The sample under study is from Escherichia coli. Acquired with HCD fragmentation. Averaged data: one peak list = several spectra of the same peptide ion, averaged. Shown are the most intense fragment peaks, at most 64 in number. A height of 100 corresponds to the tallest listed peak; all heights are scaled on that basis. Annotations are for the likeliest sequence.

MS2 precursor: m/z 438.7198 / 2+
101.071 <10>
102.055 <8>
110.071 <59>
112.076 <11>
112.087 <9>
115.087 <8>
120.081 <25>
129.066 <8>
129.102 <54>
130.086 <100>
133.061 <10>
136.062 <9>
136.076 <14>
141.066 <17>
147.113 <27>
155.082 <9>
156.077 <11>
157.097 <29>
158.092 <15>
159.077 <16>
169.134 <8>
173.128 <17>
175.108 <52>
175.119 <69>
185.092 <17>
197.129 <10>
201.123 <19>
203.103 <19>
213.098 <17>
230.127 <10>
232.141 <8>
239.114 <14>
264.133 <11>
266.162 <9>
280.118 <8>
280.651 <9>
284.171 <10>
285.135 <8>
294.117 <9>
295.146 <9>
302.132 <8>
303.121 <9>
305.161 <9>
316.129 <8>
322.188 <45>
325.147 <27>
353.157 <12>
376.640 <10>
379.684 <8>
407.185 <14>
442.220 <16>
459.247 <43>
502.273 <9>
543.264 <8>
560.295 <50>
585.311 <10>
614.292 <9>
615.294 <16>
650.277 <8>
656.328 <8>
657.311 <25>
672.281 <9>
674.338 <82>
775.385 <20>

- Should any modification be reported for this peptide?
  No.

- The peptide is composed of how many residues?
  7 residues long.

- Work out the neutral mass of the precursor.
  From (m/z − 1.00728) × 2 we get 875.425 Da.

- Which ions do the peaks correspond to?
  y1 +R at 175.119, y2 +F at 322.188, y3 +H at 459.247, y4 +T at 560.295, y4²⁺ at 280.651, y5 +N at 674.338, y6 +T at 775.385, b2 +TT at 203.103, y1-NH3 at 158.092, y2-NH3 at 305.161, y3-NH3 at 442.220, y4-NH3 at 543.264, y5-H2O at 656.328, y5-NH3 at 657.311, y6-NH3²⁺ at 379.684, b2-H2O at 185.092, a2 at 175.108, int TH at 239.114, int HF at 285.135, int NTH at 353.157, immonium H at 110.071, immonium R-NH3 at 112.087, immonium F at 120.081

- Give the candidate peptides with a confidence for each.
  TTNTHFR
Chance of being right: 99%
Alternatives: none in contention

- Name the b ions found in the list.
  b2.

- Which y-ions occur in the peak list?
  y1, y2, y3, y4, y5 and y6.

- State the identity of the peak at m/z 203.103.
  mz=203.103; ion=b2; description=the first 2 residues (TT), charge 1+